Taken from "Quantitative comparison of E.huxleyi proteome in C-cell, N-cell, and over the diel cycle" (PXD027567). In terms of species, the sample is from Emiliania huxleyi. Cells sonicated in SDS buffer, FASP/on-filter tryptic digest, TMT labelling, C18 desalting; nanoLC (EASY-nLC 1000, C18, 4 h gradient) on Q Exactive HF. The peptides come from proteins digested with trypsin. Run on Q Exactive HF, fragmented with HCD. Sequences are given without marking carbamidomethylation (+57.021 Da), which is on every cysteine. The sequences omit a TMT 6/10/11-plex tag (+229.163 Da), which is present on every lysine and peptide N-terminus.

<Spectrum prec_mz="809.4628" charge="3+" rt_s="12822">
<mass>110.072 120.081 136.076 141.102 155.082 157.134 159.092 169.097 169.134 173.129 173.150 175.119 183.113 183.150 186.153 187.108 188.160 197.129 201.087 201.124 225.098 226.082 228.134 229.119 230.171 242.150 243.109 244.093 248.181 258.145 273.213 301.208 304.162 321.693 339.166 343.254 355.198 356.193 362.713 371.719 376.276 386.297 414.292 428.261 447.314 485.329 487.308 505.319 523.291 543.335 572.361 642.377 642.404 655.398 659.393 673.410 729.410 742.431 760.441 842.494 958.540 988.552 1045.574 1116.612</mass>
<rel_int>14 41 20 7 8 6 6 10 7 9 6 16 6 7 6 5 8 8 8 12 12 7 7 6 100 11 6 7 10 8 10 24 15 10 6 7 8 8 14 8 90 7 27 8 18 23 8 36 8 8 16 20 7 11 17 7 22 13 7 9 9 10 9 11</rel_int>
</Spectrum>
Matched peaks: [(110.07, "immonium H"), (173.13, "internal-SL-CO"), (183.11, "internal-SL-H2O"), (201.12, "internal-SL"), (225.10, "internal-SH"), (228.13, "internal-NL"), (229.12, "internal-LD"), (230.17, "intact tag"), (242.15, "internal-LQ"), (243.11, "internal-QN"), (244.09, "internal-DGA"), (273.21, "a1"), (301.21, "b1"), (321.69, "y3^2+"), (356.19, "internal-LQN"), (376.28, "y1"), (386.30, "a2"), (414.29, "b2"), (485.33, "b3"), (487.31, "y2-H2O"), (505.32, "y2"), (572.36, "b4"), (642.38, "y3"), (655.40, "b5-H2O"), (673.41, "b5"), (729.41, "y4"), (742.43, "b6-H2O"), (760.44, "b6"), (842.49, "y5"), (988.55, "b8"), (1045.57, "b9"), (1116.61, "b10")]
Peptide matches:
- ALASTSLDGALQNLLSHEK - near certain, 99%
Formula: C100[13C]8H182N26[15N]2O34
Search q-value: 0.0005
Neutral mass: 2425.367 Da